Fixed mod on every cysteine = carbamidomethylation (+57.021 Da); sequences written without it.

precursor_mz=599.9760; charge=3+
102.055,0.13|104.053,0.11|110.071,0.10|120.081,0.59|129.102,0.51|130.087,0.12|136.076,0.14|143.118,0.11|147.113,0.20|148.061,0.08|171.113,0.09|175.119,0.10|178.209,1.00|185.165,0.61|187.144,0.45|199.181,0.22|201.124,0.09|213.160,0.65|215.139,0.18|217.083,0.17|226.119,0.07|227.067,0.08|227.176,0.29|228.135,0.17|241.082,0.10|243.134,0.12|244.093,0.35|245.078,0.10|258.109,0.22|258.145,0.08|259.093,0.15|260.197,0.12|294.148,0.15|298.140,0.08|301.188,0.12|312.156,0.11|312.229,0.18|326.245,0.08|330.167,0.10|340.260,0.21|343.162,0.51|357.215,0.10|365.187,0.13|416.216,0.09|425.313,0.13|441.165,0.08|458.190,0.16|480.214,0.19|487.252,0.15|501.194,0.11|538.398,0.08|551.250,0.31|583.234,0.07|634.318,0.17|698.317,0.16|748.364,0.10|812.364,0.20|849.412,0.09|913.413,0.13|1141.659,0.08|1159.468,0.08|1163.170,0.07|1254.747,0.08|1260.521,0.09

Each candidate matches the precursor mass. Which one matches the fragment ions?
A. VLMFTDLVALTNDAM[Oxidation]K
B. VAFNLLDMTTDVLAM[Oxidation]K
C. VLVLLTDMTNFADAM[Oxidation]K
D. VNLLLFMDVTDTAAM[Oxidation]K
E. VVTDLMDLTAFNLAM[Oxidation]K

VLVLLTDMTNFADAM[Oxidation]K, listed as C. For the b and y ions, the match counts are 5 for A, 4 for B, 14 for C, 3 for D and 3 for E.

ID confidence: 99%
Annotation: b2 (213.160), a2 (185.165), immonium F (120.081), y1-H2O (129.102), y5 (551.250), internal ADA (258.109), y7 (812.364), y1 (147.113), y4 (480.214), b3 (312.229), y6-CH4SO (634.318), y6 (698.317), y2 (294.148), y5-CH4SO (487.252), y8 (913.413), y3 (365.187), b4 (425.313), y1-NH3 (130.087), y3-CH4SO (301.188), internal LTD-H2O (312.156), immonium M (104.053), internal LTD (330.167), y7-CH4SO (748.364), y11 (1260.521), y4-CH4SO (416.216), y8-CH4SO (849.412), y10 (1159.468), internal LVL (326.245), b5 (538.398)